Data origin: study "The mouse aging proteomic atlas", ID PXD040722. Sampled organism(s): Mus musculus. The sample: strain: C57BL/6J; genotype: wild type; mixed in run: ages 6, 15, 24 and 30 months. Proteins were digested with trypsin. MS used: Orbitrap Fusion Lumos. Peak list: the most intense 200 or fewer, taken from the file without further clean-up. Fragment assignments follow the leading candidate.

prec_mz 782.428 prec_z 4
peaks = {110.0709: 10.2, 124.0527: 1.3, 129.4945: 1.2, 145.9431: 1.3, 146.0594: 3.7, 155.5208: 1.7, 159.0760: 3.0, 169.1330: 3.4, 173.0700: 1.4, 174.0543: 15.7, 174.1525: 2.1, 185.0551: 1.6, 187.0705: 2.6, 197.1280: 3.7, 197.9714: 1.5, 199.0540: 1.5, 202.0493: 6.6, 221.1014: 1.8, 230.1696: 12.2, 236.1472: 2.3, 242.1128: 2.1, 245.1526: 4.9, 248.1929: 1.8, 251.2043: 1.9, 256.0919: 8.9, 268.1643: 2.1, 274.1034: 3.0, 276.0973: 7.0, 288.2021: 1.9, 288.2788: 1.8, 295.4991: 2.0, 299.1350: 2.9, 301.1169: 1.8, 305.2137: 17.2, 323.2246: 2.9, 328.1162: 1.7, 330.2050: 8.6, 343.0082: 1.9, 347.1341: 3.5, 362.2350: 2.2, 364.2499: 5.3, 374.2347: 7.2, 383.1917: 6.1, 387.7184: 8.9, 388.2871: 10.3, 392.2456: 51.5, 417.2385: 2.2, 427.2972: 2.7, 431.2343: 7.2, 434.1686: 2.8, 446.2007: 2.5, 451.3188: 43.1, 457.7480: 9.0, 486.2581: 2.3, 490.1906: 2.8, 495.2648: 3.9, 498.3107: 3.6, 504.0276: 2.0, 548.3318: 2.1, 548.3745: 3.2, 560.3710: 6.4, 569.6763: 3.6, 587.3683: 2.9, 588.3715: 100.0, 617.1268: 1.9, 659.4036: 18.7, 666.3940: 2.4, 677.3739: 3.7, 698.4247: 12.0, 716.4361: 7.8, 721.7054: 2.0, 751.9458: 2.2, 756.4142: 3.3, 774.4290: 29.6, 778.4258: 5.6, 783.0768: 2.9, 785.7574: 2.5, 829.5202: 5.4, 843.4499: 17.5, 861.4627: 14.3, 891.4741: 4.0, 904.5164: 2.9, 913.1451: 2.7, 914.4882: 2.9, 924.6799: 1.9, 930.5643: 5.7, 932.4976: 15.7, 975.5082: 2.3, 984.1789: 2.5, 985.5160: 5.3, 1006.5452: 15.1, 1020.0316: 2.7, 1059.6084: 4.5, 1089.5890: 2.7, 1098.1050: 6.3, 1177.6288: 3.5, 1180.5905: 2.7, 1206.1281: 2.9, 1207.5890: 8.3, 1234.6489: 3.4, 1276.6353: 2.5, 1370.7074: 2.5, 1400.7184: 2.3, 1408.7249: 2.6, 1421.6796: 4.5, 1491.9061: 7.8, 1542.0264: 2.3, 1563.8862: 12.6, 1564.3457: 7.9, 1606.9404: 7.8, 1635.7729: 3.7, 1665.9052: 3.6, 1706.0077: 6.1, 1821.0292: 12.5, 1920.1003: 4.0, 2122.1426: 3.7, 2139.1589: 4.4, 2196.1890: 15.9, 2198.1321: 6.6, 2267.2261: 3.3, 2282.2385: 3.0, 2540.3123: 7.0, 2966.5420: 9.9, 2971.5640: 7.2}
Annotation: 451.32 y1 +K(tmtpro), 716.44 y3 +QH, 829.52 y4 +L, 930.56 y5 +T, 1059.61 y6 +E, 1491.91 y7 +K(tmtpro), 1606.94 y8 +D, 1706.01 y9 +V, 1821.03 y10 +D, 1920.10 y11 +V, 1098.11 y13++ +GW(diox), 1234.65 y16++ +DSA, 392.25 b1 +(tmtpro)-S, 588.37 b3 +PV, 659.40 b4 +A, 774.43 b5 +D, 861.46 b6 +S, 932.50 b7 +A, 1207.59 b9 +GW(diox), 1421.68 b11 +VD, 1635.77 b13 +VD, 1206.13 b17++, 698.42 y3-H2O, 1089.59 y13-NH3++, 756.41 b5-H2O, 843.45 b6-H2O, 914.49 b7-H2O, 364.25 a1, 560.37 a3, 159.08 internal SA, 169.13 internal PV-CO, 187.07 internal AD, 197.13 internal PV, 256.09 internal ADS-H2O, 268.16 internal PVA, 274.10 internal ADS, 276.10 internal GW(diox), 347.13 internal AGW(diox), 383.19 internal PVAD, 434.17 internal SAGW(diox), 446.20 internal AGW(diox)V, 490.19 internal GW(diox)VD, 548.33 internal DK(tmtpro), 677.37 internal DK(tmtpro)E, 778.43 internal DK(tmtpro)ET, 110.07 H immonium, 305.21 whole tag
Peptide matches:
1. (tmtpro)-SPVADSAGW(diox)VDVDK(tmtpro)ETLQHK(tmtpro) - 90%
Modified residues: a TMTpro tag on the N-terminus, dioxidation on W9, a TMTpro tag on K14 and a TMTpro tag on K20 | Chemical formula: C119[13C]21H223N29[15N]6O44 | Taxon: Mus musculus | Observed mass: 3125.683 Da